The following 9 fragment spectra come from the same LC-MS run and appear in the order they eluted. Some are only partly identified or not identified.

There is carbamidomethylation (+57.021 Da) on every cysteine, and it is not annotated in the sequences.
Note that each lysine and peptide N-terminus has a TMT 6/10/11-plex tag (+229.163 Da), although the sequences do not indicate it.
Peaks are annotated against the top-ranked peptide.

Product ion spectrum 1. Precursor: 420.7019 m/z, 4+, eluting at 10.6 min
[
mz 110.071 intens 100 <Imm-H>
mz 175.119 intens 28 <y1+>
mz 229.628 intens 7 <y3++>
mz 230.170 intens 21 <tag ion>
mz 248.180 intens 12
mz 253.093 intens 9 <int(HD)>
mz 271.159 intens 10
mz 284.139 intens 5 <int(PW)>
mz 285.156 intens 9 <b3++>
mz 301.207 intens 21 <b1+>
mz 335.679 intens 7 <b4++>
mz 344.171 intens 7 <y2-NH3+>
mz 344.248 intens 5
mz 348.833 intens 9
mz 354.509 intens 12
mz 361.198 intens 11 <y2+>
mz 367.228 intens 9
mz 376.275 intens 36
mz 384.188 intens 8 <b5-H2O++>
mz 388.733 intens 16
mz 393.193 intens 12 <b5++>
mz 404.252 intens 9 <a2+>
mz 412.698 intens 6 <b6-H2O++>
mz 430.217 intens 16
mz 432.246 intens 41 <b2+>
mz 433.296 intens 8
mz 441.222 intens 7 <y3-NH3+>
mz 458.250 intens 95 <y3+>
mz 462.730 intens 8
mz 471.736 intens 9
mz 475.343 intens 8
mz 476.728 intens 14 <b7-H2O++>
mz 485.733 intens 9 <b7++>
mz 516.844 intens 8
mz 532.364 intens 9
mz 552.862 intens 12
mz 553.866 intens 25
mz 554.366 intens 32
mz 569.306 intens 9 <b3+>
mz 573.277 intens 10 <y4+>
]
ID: AMHTN(deam)GQHDPWR
Probability: 0.95
Precursor mass error: -3.1 ppm
Matched intensity: 65%
Bond coverage: 10 of 11
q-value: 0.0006

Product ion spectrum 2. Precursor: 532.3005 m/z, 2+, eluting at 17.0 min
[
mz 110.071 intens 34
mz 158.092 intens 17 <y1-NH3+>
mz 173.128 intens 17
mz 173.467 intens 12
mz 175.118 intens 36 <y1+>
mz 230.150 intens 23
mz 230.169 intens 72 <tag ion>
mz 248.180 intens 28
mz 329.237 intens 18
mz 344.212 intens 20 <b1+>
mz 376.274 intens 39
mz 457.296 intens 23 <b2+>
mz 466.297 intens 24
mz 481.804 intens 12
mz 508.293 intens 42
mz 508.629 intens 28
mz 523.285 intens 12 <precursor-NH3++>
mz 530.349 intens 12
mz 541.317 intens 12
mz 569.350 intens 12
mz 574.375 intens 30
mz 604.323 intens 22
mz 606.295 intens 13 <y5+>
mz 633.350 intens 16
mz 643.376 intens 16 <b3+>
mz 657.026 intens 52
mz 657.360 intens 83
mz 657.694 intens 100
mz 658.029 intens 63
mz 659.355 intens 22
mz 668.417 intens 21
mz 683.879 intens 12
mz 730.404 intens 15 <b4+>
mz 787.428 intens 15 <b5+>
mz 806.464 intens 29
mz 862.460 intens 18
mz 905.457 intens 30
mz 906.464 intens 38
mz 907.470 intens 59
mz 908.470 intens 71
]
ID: NIWSGTR isolated at M+1
Probability: 0.90
Matched intensity: 20%
Bond coverage: 6 of 6
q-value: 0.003

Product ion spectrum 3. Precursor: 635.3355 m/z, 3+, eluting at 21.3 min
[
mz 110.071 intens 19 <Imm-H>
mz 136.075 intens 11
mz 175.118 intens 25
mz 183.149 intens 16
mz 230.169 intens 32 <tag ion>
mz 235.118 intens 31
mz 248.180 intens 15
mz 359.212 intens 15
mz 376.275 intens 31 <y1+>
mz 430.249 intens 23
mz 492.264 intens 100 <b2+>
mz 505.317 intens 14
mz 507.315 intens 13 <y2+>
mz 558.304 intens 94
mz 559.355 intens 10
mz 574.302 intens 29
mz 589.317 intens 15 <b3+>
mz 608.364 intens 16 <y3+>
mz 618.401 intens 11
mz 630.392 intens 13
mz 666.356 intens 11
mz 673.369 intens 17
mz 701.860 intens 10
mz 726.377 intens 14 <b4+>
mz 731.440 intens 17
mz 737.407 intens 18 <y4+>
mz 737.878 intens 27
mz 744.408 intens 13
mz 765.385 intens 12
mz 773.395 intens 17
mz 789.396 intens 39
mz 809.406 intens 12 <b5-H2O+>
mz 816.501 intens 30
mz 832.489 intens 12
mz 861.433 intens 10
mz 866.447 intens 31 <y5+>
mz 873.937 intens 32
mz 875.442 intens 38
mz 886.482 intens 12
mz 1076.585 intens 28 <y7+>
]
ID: FDPHTPIEETMK isolated at M+1
Probability: 0.90
Matched intensity: 35%
Bond coverage: 9 of 11
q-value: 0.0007

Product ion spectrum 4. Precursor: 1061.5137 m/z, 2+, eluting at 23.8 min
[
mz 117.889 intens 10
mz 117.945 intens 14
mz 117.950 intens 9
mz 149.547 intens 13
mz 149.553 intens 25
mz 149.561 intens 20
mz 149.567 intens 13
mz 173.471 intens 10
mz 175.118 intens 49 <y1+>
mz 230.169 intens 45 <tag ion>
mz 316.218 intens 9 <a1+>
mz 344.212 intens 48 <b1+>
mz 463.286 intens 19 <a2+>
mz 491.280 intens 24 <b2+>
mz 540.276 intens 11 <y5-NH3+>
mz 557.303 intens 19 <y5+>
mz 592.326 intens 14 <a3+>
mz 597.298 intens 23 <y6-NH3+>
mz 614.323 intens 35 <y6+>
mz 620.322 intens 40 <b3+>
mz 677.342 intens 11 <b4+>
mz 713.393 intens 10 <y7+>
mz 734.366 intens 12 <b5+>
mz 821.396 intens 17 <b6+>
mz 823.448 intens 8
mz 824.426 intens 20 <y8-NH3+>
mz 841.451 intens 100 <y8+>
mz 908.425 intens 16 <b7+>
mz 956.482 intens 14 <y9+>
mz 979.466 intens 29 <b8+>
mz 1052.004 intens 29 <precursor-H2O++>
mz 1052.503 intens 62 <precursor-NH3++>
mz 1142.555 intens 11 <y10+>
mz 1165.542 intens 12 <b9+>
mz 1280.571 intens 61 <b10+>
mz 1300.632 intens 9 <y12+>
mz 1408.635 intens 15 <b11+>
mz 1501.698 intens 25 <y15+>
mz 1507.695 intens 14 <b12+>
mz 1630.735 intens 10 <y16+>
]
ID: NFEGGSSAWDQVGPGIDR isolated at M+1
Probability: 0.99
Matched intensity: 87%
Bond coverage: 14 of 17
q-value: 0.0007

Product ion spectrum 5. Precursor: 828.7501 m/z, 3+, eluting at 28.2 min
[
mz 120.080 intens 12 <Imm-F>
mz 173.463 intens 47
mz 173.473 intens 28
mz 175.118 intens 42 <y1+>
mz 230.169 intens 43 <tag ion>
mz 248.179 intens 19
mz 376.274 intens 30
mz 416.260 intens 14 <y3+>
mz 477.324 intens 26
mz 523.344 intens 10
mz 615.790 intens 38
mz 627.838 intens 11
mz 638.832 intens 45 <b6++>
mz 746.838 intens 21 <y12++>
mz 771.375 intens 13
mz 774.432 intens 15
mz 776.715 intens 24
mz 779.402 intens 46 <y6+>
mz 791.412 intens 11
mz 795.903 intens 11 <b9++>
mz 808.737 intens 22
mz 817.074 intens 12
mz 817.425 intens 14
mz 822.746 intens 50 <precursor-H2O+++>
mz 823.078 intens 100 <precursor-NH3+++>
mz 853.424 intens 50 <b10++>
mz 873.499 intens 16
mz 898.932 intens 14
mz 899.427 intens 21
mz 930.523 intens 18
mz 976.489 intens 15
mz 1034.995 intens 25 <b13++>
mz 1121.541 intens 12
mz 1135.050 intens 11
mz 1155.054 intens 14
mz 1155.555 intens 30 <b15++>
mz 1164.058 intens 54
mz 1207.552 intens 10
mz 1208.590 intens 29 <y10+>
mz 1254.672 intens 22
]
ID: FEKEFDSVQDSFELQR with a sodium ion in place of a proton (+21.982 Da); the site is not settled
Probability: 0.40
Not ruled out: something unlisted 0.60

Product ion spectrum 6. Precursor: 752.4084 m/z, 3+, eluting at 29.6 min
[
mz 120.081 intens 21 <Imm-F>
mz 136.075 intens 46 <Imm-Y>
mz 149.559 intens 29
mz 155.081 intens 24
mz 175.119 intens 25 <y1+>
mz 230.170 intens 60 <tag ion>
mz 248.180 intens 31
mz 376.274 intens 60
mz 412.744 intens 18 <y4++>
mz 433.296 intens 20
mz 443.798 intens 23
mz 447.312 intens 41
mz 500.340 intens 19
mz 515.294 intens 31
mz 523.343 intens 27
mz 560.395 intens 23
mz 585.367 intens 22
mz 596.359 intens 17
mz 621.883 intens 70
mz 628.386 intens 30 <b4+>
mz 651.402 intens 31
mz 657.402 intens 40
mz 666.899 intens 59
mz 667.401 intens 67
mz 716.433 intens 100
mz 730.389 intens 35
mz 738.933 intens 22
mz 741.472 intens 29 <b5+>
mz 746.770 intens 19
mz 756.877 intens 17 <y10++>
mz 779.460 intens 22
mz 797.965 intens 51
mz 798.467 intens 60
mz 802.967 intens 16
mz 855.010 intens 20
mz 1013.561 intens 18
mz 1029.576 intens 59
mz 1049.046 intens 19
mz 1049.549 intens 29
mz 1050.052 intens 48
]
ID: DLGILPEEAFDKYER isolated at M+2
Probability: 0.65
Not ruled out: something unlisted 0.35

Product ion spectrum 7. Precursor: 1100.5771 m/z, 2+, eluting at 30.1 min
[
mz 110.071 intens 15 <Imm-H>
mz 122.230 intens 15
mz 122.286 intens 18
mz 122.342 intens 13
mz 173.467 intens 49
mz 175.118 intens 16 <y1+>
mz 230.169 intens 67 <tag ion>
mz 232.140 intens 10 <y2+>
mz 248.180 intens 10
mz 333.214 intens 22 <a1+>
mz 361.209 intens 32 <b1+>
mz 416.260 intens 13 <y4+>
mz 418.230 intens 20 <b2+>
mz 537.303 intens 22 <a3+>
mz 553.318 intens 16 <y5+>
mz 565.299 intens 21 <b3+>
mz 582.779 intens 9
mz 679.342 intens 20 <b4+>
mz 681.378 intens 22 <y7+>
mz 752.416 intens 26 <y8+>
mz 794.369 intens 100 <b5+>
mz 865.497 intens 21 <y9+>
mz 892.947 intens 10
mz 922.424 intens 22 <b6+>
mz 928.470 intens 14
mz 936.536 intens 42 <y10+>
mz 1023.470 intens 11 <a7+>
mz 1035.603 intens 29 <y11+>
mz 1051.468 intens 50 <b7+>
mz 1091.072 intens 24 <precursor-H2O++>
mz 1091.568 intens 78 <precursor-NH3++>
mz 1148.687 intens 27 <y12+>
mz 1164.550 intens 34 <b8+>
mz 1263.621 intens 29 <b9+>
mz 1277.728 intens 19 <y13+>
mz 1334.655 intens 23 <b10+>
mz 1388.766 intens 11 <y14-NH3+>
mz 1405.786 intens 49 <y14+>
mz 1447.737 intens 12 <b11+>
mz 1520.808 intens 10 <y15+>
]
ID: MGFNDQEIVALAGAHALGR isolated at M+1
Probability: 0.99
Matched intensity: 87%
Bond coverage: 16 of 18
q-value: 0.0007

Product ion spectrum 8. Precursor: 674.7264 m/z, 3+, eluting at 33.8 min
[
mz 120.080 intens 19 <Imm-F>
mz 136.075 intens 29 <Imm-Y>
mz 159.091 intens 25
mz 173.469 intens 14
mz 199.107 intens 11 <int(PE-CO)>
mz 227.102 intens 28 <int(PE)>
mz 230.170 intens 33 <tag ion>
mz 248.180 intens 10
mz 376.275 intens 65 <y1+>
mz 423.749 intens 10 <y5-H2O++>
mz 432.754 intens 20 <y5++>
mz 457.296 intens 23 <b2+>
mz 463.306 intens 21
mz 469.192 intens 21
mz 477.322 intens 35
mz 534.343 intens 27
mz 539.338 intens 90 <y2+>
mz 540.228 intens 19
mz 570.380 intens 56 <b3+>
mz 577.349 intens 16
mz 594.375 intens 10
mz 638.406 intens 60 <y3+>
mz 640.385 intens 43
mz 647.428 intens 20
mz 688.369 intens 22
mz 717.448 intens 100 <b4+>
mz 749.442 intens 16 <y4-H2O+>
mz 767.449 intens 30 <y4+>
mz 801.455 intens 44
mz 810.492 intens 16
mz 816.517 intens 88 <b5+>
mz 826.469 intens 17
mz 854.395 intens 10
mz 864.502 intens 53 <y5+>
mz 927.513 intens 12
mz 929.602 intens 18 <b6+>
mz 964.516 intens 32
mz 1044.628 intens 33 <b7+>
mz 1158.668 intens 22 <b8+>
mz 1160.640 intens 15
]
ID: NILFVIN(deam)NPEVYK
Probability: 0.90
Not ruled out: NILFVINN(deam)PEVYK 0.05
The doubt is over which residue is modified.
Precursor mass error: -1.5 ppm
Matched intensity: 65%
Bond coverage: 11 of 12
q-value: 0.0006

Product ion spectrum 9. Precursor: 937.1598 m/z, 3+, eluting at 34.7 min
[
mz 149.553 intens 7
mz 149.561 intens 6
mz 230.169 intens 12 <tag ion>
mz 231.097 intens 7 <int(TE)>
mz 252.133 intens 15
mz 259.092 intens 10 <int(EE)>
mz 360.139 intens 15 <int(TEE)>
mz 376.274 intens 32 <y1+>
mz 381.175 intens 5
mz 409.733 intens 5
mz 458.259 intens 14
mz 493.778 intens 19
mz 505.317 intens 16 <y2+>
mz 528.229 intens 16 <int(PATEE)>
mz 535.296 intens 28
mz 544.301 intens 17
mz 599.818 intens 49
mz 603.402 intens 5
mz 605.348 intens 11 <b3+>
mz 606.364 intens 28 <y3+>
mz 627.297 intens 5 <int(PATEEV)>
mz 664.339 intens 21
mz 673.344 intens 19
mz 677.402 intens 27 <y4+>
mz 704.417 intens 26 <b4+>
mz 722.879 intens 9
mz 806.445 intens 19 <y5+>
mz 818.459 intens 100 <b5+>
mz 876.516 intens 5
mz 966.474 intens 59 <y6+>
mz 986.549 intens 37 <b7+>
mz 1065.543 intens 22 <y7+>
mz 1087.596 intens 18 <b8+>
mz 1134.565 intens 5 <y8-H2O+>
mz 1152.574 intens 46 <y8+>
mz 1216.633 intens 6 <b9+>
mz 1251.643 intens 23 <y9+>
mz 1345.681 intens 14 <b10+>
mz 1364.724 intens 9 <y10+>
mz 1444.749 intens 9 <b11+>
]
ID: FEVVNPATEEVIVSVCEATEK isolated at M+1
Probability: 0.99
Matched intensity: 72%
Bond coverage: 17 of 20
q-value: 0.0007

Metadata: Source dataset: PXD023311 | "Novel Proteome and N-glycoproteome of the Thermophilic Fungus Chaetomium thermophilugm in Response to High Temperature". Material from Thermochaetoides thermophila was analysed. The peptides come from proteins digested with trypsin. These are HCD spectra acquired on Q Exactive Plus.